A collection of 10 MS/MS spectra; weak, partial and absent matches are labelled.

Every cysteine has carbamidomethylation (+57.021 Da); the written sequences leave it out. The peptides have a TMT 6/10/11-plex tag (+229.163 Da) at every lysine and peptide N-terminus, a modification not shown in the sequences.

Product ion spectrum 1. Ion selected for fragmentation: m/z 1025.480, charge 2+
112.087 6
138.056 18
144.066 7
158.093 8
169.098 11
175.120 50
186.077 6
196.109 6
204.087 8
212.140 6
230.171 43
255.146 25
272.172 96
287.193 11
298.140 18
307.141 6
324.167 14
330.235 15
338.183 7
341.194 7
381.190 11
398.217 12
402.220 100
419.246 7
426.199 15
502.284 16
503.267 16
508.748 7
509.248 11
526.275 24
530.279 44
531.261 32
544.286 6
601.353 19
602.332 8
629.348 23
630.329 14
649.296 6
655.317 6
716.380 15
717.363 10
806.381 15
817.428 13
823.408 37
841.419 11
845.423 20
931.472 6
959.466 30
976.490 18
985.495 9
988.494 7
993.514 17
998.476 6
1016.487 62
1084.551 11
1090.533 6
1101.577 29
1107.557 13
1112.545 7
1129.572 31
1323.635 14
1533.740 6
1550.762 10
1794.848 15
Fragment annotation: 175.120 [y1], 272.172 [y2], 287.193 [b1], 402.220 [b2], 530.279 [b3], 629.348 [b4], 716.380 [b5], 845.423 [b6], 959.466 [b7], 1016.487 [b8], 1129.572 [b9], 158.093 [y1-NH3], 255.146 [y2-NH3], 341.194 [y3-H3PO4], 398.217 [y4-H3PO4], 526.275 [y5-H3PO4], 655.317 [y6-H3PO4], 823.408 [y8-H3PO4], 993.514 [y10-H3PO4], 1107.557 [y11-H3PO4], 1323.635 [y13-H3PO4], 1550.762 [y15-H3PO4], 998.476 [b8-H2O], 1112.545 [b9-NH3], 502.284 [a3], 601.353 [a4], 817.428 [a6], 931.472 [a7], 988.494 [a8], 1101.577 [a9], 976.490 [p-H3PO4++], 169.098 [internal PA], 298.140 [internal PAE], 426.199 [internal PAEQ], 112.087 [immonium R-NH3], 230.171 [whole tag]
Sequences that fit:
#1 GDQVSQ[Deamidated]NGLPAEQGS[Phospho]PR (prob. 0.95)
Elemental formula: C78[13C]4H134N24[15N]O34P | Explained intensity: 75% | Organism: Mus musculus | Order not fixed by the main ion series: P10-S15

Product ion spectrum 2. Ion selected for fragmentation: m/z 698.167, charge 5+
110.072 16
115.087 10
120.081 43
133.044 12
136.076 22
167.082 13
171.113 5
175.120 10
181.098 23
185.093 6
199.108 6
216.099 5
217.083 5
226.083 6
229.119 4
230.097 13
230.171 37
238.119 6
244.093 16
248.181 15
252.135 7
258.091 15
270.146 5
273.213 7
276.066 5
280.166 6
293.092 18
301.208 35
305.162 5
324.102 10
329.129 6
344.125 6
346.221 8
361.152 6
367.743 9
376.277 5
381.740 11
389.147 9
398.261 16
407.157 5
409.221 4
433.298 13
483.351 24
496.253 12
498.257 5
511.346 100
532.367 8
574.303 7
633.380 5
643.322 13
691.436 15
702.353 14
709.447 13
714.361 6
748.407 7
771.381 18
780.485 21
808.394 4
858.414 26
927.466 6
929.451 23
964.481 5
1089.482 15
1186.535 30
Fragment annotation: 175.120 [y1], 409.221 [y3], 496.253 [y4], 643.322 [y5], 714.361 [y6], 771.381 [y7], 858.414 [y8], 929.451 [y9], 1089.482 [y10], 1186.535 [y11], 301.208 [b1], 398.261 [b2], 511.346 [b3], 709.447 [b5], 780.485 [b6], 305.162 [y2-NH3], 691.436 [b5-H2O], 273.213 [a1], 483.351 [a3], 167.082 [internal PS-H2O], 171.113 [internal PT-CO], 181.098 [internal PT-H2O], 185.093 [internal PS], 199.108 [internal PT], 216.099 [internal ASG], 217.083 [internal DT], 229.119 [internal LD], 230.097 [internal PC-CO], 252.135 [internal PTA-H2O], 258.091 [internal PC], 270.146 [internal PTA], 329.129 [internal PCA], 498.257 [internal PTALD], 633.380 [internal SSKT], 120.081 [immonium F], 133.044 [immonium C(cam)], 230.171 [whole tag]
Sequences that fit:
#1 APIPTALDTN[Deamidated]SSKTPSLFPCASGAFSSFR (prob. 0.98)
Elemental formula: C150[13C]8H246N36[15N]2O48S | Explained intensity: 71% | Organism: Mus musculus | Order not fixed by the main ion series: P4-T5, L7-F18, S27-F28

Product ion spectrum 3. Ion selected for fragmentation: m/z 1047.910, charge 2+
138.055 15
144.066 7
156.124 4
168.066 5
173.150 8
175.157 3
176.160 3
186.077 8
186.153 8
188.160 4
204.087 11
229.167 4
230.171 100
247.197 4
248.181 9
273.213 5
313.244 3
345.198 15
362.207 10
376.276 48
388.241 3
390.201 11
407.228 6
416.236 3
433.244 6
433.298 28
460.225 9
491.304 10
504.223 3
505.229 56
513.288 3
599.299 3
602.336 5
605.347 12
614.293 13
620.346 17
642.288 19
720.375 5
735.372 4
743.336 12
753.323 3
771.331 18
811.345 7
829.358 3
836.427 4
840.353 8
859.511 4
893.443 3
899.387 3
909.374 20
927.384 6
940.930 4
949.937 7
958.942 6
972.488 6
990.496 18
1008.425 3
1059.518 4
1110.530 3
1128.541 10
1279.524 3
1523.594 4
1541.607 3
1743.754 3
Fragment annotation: 376.276 [y1], 491.304 [y2], 620.346 [y3], 735.372 [y4], 836.427 [y5], 893.443 [y6], 990.496 [y7], 390.201 [b1], 505.229 [b2], 642.288 [b3], 771.331 [b4], 602.336 [y3-H2O], 972.488 [y7-H2O], 1059.518 [y8-H3PO4], 753.323 [b4-H2O], 840.353 [b5-H3PO4], 362.207 [a1], 614.293 [a3], 743.336 [a4], 230.171 [whole tag]
Sequences that fit:
#1 CDHES[Phospho]S[Phospho]PGTDEDK (prob. 0.99)
Elemental formula: C72[13C]8H127N19[15N]2O38P2S | Explained intensity: 56% | Organism: Mus musculus | Order not fixed by the main ion series: none

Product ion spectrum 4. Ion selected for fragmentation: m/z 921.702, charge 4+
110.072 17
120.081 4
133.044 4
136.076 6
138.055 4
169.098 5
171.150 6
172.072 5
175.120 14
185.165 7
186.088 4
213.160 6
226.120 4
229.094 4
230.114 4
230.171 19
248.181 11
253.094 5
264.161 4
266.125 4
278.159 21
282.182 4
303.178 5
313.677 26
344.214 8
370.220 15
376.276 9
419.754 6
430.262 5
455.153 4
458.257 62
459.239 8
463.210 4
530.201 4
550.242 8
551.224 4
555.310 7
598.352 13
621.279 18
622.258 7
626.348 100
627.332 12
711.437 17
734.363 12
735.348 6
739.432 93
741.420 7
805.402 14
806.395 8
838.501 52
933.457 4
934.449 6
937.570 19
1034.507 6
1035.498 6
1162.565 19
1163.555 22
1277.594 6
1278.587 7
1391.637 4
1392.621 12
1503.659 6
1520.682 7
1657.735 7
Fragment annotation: no ion series assigned
Sequences that fit: no reliable match

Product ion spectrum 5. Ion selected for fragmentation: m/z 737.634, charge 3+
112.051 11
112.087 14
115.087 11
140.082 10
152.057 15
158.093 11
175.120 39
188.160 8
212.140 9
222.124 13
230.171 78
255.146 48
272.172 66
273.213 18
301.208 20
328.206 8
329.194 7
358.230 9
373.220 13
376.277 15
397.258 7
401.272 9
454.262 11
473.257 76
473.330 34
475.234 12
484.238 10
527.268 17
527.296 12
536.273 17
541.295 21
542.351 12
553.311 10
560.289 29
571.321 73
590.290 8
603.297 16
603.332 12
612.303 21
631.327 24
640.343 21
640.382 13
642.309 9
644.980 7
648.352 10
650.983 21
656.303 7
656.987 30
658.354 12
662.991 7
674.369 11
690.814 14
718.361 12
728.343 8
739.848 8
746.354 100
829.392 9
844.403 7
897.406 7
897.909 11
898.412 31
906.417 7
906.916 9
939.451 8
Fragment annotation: 175.120 [y1], 272.172 [y2], 373.220 [y3], 571.321 [y5], 301.208 [b1], 358.230 [b2], 473.257 [b3], 560.289 [b4], 631.327 [b5], 746.354 [b6], 158.093 [y1-NH3], 255.146 [y2-NH3], 553.311 [y5-H2O], 640.343 [y6-H3PO4], 527.268 [y9-H3PO4++], 728.343 [b6-H2O], 829.392 [b7-CH4SO], 273.213 [a1], 603.332 [a5], 718.361 [a6], 112.087 [immonium R-NH3], 230.171 [whole tag]
Sequences that fit:
#1 AGDSADM[Oxidation]S[Phospho]PCRS[Phospho]PTTPR (prob. 0.98)
Elemental formula: C78[13C]4H138N25[15N]O37P2S2 | Explained intensity: 57% | Organism: Mus musculus | Order not fixed by the main ion series: M7-S12, P13-T14

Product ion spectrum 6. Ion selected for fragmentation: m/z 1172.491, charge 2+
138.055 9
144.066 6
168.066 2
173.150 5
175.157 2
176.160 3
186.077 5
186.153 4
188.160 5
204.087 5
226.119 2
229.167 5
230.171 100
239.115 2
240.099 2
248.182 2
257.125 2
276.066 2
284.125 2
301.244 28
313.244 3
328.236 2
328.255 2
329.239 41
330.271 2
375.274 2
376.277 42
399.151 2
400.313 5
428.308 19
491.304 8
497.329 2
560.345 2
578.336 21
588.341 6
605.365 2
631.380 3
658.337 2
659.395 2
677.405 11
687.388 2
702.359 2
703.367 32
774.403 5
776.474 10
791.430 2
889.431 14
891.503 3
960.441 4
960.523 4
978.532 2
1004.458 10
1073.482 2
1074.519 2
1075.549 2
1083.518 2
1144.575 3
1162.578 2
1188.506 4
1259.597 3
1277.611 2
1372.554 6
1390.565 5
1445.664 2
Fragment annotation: 376.277 [y1], 491.304 [y2], 578.336 [y3], 677.405 [y4], 776.474 [y5], 891.503 [y6], 329.239 [b1], 428.308 [b2], 588.341 [b3], 703.367 [b4], 774.403 [b5], 889.431 [b6], 1004.458 [b7], 659.395 [y4-H2O], 960.523 [y7-H3PO4], 1075.549 [y8-H3PO4], 1073.482 [b8-H3PO4], 1188.506 [b9-H3PO4], 301.244 [a1], 400.313 [a2], 560.345 [a3], 276.066 [internal CD], 230.171 [whole tag]
Sequences that fit:
#1 VVCDADDS[Phospho]DS[Phospho]DVVSDK (prob. 0.99)
Elemental formula: C83[13C]8H150N20[15N]2O43P2S | Explained intensity: 75% | Organism: Mus musculus | Order not fixed by the main ion series: S8-S10

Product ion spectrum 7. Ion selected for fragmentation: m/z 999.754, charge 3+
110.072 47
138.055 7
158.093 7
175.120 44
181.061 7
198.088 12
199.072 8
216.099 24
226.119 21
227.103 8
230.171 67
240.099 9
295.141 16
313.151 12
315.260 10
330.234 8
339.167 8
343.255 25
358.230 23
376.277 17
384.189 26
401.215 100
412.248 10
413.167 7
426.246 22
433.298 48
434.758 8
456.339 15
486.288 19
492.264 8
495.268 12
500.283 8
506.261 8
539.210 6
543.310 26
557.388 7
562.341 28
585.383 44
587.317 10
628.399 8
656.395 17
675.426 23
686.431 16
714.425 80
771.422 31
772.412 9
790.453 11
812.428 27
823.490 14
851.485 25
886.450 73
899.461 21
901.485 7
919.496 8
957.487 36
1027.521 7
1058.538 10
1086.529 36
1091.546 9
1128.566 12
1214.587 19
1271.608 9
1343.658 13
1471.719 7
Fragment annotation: 376.277 [y1], 433.298 [y2], 562.341 [y3], 675.426 [y4], 790.453 [y5], 919.496 [y6], 1091.546 [y8], 343.255 [b1], 456.339 [b2], 585.383 [b3], 714.425 [b4], 851.485 [b5], 426.246 [b5++], 506.261 [b6++], 901.485 [y6-H2O], 315.260 [a1], 557.388 [a3], 686.431 [a4], 823.490 [a5], 110.072 [immonium H], 230.171 [whole tag]
Sequences that fit:
#1 LLEEHCS[Phospho]SS[Phospho]SEEEGDEDLEGK (prob. 0.20)
#2 LLEEHCS[Phospho]S[Phospho]SSEEEGDEDLEGK (prob. 0.15)
#3 LLEEHCS[Phospho]SSS[Phospho]EEEGDEDLEGK (prob. 0.15)
#4 LLEEHCSS[Phospho]S[Phospho]SEEEGDEDLEGK (prob. 0.15)

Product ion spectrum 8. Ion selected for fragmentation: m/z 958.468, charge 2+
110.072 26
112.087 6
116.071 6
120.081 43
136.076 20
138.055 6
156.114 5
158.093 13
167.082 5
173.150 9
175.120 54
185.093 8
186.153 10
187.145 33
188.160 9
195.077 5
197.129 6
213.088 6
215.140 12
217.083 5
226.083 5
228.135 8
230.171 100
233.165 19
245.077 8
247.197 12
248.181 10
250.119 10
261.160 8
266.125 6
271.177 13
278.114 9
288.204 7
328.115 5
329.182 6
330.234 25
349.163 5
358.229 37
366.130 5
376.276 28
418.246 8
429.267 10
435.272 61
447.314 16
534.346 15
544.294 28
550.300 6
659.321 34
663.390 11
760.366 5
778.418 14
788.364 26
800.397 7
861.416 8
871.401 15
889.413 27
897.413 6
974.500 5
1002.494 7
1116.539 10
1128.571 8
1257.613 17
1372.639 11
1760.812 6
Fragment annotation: 175.120 [y1], 288.204 [y2], 435.272 [y3], 550.300 [y4], 800.397 [y6], 1128.571 [y9], 1257.613 [y10], 1372.639 [y11], 358.229 [b1], 429.267 [b2], 544.294 [b3], 659.321 [b4], 788.364 [b5], 889.413 [b6], 1002.494 [b7], 1116.539 [b8], 158.093 [y1-NH3], 271.177 [y2-NH3], 418.246 [y3-NH3], 897.413 [y7-NH3], 871.401 [b6-H2O], 330.234 [a1], 760.366 [a5], 861.416 [a6], 974.500 [a7], 187.145 [internal TI-CO], 197.129 [internal TI-H2O], 215.140 [internal TI], 217.083 [internal N[Deamidated]E-CO], 228.135 [internal IN], 233.165 [internal FL-CO], 245.077 [internal N[Deamidated]E], 250.119 [internal NY-CO], 261.160 [internal FL], 278.114 [internal NY], 329.182 [internal TIN], 366.130 [internal YSN[Deamidated]], 112.087 [immonium R-NH3], 120.081 [immonium F], 136.076 [immonium Y], 230.171 [whole tag]
Sequences that fit:
#1 QADN[Deamidated]ETINYSN[Deamidated]FLR (prob. 0.99)
Elemental formula: C80[13C]4H127N20[15N]O30 | Explained intensity: 76% | Organism: Mus musculus | Order not fixed by the main ion series: Y9-S10

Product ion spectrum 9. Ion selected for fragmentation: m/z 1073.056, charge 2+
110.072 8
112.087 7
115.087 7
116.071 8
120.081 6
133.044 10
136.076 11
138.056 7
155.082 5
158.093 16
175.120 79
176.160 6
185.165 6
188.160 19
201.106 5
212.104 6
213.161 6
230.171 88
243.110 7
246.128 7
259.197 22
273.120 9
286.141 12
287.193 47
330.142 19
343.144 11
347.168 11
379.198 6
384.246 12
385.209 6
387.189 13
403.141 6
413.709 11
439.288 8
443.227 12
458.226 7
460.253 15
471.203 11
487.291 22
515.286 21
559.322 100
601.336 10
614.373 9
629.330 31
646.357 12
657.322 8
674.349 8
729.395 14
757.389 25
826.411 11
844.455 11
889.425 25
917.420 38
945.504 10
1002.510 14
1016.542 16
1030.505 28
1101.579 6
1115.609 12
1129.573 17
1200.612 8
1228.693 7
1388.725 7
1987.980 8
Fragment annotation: 175.120 [y1], 347.168 [y3], 460.253 [y4], 559.322 [y5], 674.349 [y6], 844.455 [y8], 945.504 [y9], 1016.542 [y10], 1115.609 [y11], 1228.693 [y12], 1388.725 [y13], 287.193 [b1], 384.246 [b2], 515.286 [b3], 629.330 [b4], 757.389 [b5], 917.420 [b6], 1030.505 [b7], 1129.573 [b8], 1200.612 [b9], 158.093 [y1-NH3], 273.120 [y2-NH3], 330.142 [y3-NH3], 443.227 [y4-NH3], 657.322 [y6-NH3], 259.197 [a1], 487.291 [a3], 601.336 [a4], 729.395 [a5], 889.425 [a6], 1002.510 [a7], 1101.579 [a8], 185.165 [internal LV-CO], 213.161 [internal LV], 243.110 [internal NQ], 286.141 [internal GLD], 343.144 [internal PMN], 385.209 [internal GLDV], 387.189 [internal TGLD], 403.141 [internal NQC], 471.203 [internal PMNQ], 112.087 [immonium R-NH3], 133.044 [immonium C(cam)], 230.171 [whole tag]
Sequences that fit:
#1 GPMNQCLVATGLDVLGN[Deamidated]R (prob. 0.99)
Elemental formula: C87[13C]4H154N25[15N]O29S2 | Explained intensity: 84% | Organism: Mus musculus | Order not fixed by the main ion series: G11-L12, G16-N17

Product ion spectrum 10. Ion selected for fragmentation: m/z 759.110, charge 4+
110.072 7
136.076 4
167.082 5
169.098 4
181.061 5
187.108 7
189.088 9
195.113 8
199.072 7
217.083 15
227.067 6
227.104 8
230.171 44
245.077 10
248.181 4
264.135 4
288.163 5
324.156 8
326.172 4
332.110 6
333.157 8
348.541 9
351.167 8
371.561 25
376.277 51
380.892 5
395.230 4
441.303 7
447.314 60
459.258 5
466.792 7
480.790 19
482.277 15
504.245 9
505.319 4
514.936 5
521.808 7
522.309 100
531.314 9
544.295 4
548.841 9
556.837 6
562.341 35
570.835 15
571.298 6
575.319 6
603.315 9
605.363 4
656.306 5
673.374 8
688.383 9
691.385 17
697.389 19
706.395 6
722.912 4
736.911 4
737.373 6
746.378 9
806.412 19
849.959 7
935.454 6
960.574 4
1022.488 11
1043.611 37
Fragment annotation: 376.277 [y1], 447.314 [y2], 562.341 [y3], 691.385 [y4], 806.412 [y5], 935.454 [y6], 1022.488 [y7], 504.245 [b3], 603.315 [b4], 960.574 [b5], 480.790 [b5++], 571.298 [b6++], 673.374 [y4-H2O], 1043.611 [b6-H3PO4], 522.309 [b6-H3PO4++], 570.835 [b7-H3PO4++], 746.378 [b10-H3PO4++], 575.319 [a4], 169.098 [internal VS-H2O], 187.108 [internal VS], 189.088 [internal SE-CO], 195.113 [internal PP], 199.072 [internal SE-H2O], 217.083 [internal SE], 227.067 [internal ED-H2O], 227.104 [internal PE], 245.077 [internal ED], 324.156 [internal PPE], 326.172 [internal PEV], 332.110 [internal SED], 230.171 [whole tag]
Sequences that fit:
#1 GCGVKT[Phospho]PPSS[Phospho]PPEVSEDEDAK (prob. 0.75)
#2 GCGVKT[Phospho]PPS[Phospho]SPPEVSEDEDAK (prob. 0.20)
Organism: Mus musculus

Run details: Sample species: Mus musculus.